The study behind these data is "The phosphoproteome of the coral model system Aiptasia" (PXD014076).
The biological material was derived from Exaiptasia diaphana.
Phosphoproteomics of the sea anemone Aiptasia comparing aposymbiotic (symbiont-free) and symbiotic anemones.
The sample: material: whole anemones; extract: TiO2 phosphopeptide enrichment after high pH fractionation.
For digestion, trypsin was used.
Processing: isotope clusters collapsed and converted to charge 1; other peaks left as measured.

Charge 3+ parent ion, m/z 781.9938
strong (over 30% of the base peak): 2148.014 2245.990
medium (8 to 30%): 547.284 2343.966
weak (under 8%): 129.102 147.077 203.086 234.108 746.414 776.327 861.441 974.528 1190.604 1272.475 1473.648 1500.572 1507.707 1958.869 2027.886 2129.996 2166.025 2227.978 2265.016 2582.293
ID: FAS[+79.9663]RQS[+79.9663]GMESELDAKPTSSR
Estimated confidence: probable
Alternative assignments: none
Elemental formula: C89H148N28O40P2S
Monoisotopic mass: 2342.9604 Da
Error: -0.3 ppm
Cleavages seen: 7 of 19
Protein: Phosphatidic acid phosphatase type 2/haloperoxidase domain-containing protein (A0A913WYZ8)
Order taken from the database: F1-S3, R4-S6, G7-E9, S10-E11, A14-K15, P16-R20
Labelled peaks: y(5) (547.284) | y(7) +AK (746.414) | y(8) +D (861.441) | y(9) +L (974.528) | y(11) +SE (1190.604) | y(14) +GME (1507.707) | y(17) +RQS[+79.9663] (1958.869) | y(18)-H3PO4 (2027.886) | b(11)-H3PO4 (1272.475) | b(13)-H3PO4 (1500.572) | precursor-NH3^3 (776.327) | precursor (2343.966)